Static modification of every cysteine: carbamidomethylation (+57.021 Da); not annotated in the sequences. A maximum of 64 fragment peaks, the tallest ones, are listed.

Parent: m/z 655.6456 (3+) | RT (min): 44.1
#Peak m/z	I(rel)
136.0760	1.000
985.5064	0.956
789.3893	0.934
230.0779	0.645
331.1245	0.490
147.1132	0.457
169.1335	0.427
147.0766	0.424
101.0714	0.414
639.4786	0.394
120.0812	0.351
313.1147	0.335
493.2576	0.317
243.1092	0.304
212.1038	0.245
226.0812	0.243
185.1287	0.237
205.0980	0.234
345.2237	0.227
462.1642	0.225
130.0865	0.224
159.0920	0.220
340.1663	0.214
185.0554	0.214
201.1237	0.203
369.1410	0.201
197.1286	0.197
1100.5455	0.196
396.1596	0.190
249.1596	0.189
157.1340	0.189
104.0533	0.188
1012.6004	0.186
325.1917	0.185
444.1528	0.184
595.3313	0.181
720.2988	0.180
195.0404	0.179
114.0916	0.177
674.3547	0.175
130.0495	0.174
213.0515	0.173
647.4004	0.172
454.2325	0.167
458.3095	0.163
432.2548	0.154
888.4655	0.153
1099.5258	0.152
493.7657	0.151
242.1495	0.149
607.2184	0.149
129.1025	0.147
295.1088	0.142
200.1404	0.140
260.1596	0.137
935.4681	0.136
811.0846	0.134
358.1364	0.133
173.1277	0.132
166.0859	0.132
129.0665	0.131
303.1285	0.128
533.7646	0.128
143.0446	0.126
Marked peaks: 101.0714 = Q immonium, 104.0533 = M immonium, 129.1025 = y1-18, 130.0865 = y1-17, 136.0760 = Y immonium, 147.1132 = y1, 159.0920 = W immonium, 169.1335 = int PV-28, 197.1286 = int PV, 212.1038 = int NP, 213.0515 = b2-17, 230.0779 = b2, 242.1495 = int IQ, 243.1092 = int QN, 295.1088 = int MY, 303.1285 = a3, 313.1147 = b3-18, 331.1245 = b3, 358.1364 = int DNQ, 396.1596 = int TMY, 432.2548 = y3, 444.1528 = b4-18, 462.1642 = b4, 493.2576 = y8^2, 607.2184 = b5-18, 674.3547 = y5, 720.2988 = b6-18, 789.3893 = y6, 888.4655 = y7, 985.5064 = y8
Peptide call: DNTMYIQNPVDNQWVK (secure, 99%)
Modified residues: none
Calculated monoisotopic mass: 1963.9098 Da
Precursor error: +2.6 ppm
Bonds covered: 9 of 15
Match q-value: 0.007
Measured neutral mass: 1963.915 Da

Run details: Proteins were subjected to digestion with trypsin. Tandem mass spectra were obtained on Q Exactive HF by means of HCD fragmentation.